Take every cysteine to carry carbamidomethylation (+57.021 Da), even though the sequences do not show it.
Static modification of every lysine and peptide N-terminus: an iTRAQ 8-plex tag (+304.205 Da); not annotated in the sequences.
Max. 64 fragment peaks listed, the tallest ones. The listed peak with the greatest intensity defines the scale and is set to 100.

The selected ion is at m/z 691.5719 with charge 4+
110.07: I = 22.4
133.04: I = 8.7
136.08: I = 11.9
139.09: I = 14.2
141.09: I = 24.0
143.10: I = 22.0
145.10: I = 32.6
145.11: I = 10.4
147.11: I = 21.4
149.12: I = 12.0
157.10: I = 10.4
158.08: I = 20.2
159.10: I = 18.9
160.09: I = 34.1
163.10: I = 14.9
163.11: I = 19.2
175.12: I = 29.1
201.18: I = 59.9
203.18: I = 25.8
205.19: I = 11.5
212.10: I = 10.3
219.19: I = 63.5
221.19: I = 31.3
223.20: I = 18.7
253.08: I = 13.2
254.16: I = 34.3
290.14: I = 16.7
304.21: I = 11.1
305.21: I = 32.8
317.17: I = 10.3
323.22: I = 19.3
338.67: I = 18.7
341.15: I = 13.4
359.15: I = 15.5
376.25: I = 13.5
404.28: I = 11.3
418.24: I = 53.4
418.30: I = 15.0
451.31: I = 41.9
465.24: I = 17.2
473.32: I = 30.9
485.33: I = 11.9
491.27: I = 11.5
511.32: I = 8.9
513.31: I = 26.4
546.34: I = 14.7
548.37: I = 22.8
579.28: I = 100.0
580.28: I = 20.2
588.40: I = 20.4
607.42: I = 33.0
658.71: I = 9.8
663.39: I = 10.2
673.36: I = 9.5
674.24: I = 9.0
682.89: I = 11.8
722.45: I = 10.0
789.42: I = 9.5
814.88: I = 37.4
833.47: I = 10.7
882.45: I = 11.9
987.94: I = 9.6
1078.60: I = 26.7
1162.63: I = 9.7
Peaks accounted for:
  175.12 y1
  607.42 y2
  304.21 y2^2+
  722.45 y3
  814.88 y10^2+
  987.94 y13^2+
  465.24 b1
  579.28 b2
  789.42 b4
  133.04 C(cam) immonium
  136.08 Y immonium
Possible identities:
1) CNPLGCEPNEYQCDN(+0.98)KR: moderate, 80%
2) other: very low, 20%

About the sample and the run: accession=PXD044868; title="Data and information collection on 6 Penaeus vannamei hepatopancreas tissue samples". The sample was obtained from Penaeus vannamei. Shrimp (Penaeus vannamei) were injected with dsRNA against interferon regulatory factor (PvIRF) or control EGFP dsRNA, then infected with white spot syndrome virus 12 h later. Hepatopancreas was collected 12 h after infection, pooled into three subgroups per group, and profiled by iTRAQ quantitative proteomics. Experimental condition: material: hepatopancreas; treatment: white spot syndrome virus infection; time: 12 h post infection. The protein sample was treated with trypsin for digestion. Analysis was carried out on Q Exactive HF.